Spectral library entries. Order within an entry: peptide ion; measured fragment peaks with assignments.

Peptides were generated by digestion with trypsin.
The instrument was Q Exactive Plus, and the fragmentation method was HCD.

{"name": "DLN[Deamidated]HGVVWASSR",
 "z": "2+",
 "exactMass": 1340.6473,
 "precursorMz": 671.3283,
 "mz": [97.666, 101.071, 102.055, 110.071, 120.080, 129.065, 129.102, 130.086, 133.060, 136.075, 143.117, 147.112, 157.133, 158.092, 159.076, 159.091, 169.133, 171.112, 173.128, 175.118, 183.149, 185.128, 185.164, 187.107, 187.143, 195.087, 197.128, 201.122, 204.134, 215.137, 218.149, 225.097, 226.117, 229.117, 233.129, 235.106, 244.164, 253.091, 263.104, 349.180, 420.219, 453.208, 481.202, 499.759, 538.221, 539.755, 557.271, 557.781, 606.296, 609.297, 613.827, 614.343, 637.290, 643.374, 650.330, 662.322, 705.365, 736.359, 804.434, 861.454, 998.503, 1080.504, 1113.543, 1114.531],
 "i": [7, 12, 12, 77, 25, 6, 55, 21, 8, 35, 14, 34, 12, 6, 8, 7, 11, 9, 8, 18, 6, 9, 9, 8, 25, 10, 7, 33, 6, 14, 9, 8, 7, 12, 15, 14, 7, 12, 12, 6, 14, 15, 12, 37, 19, 9, 13, 10, 31, 8, 12, 10, 14, 8, 6, 17, 40, 10, 20, 100, 14, 7, 9, 7],
 "ann": ["", "", "", "immonium H", "", "", "", "", "", "", "", "", "", "y1-NH3", "int(AS)", "immonium W", "", "", "", "y1", "", "", "", "", "", "int(HG)", "", "a2", "", "", "", "int(N[Deamidated]H-CO)", "", "b2", "", "", "", "int(N[Deamidated]H)", "", "y3", "y4", "b8-NH3(2+)", "b4", "y9(2+)", "b5", "", "y10(2+)", "", "y5", "a6", "", "", "b6", "", "", "parent-H2O(2+)", "y6", "b7", "y7", "y8", "y9", "b10", "y10", ""]}
Certainty: 99%

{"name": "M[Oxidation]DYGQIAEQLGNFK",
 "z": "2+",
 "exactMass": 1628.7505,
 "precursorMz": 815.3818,
 "mz": [120.081, 127.086, 129.102, 130.086, 136.075, 147.112, 157.132, 171.111, 185.128, 186.086, 191.083, 197.128, 199.070, 201.086, 201.122, 217.063, 238.118, 245.057, 258.108, 263.069, 289.081, 294.180, 299.171, 317.075, 329.144, 334.103, 334.139, 344.122, 349.149, 362.134, 374.099, 391.197, 398.134, 408.120, 408.223, 419.157, 426.131, 432.211, 442.226, 448.218, 465.244, 483.153, 499.249, 500.177, 547.208, 561.303, 578.329, 611.209, 688.377, 689.361, 706.386, 724.286, 817.418, 835.428, 888.452, 889.440, 906.464, 1002.518, 1019.546, 1130.584, 1147.611, 1187.605, 1204.627, 1367.690],
 "i": [18, 6, 33, 15, 54, 24, 5, 5, 7, 9, 6, 7, 18, 5, 6, 15, 6, 10, 5, 92, 6, 19, 5, 5, 11, 9, 6, 7, 16, 16, 6, 5, 7, 7, 14, 6, 55, 6, 6, 8, 50, 10, 5, 12, 6, 6, 33, 17, 8, 18, 18, 7, 9, 35, 7, 8, 100, 6, 54, 10, 9, 12, 48, 14],
 "ann": ["immonium F", "", "y1-H2O", "y1-NH3", "immonium Y", "y1", "int(IA-CO)", "int(LG)", "int(IA)", "int(GQ)", "", "", "b2-CH4SO", "int(AE)", "", "", "", "b2-H2O", "int(EQ)", "b2", "", "y2", "int(GQI)", "", "int(AEQ)", "", "", "", "int(YGQ)", "b3-CH4SO", "", "y3-NH3", "a3", "b3-H2O", "y3", "b4-CH4SO", "b3", "", "int(QIAE)", "y4-NH3", "y4", "b4", "", "", "", "y5-NH3", "y5", "b5", "", "y6-NH3", "y6", "", "y7-H2O", "y7", "y8-H2O", "y8-NH3", "y8", "y9-NH3", "y9", "y10-NH3", "y10", "y11-NH3", "y11", "y12"]}
Certainty: 99%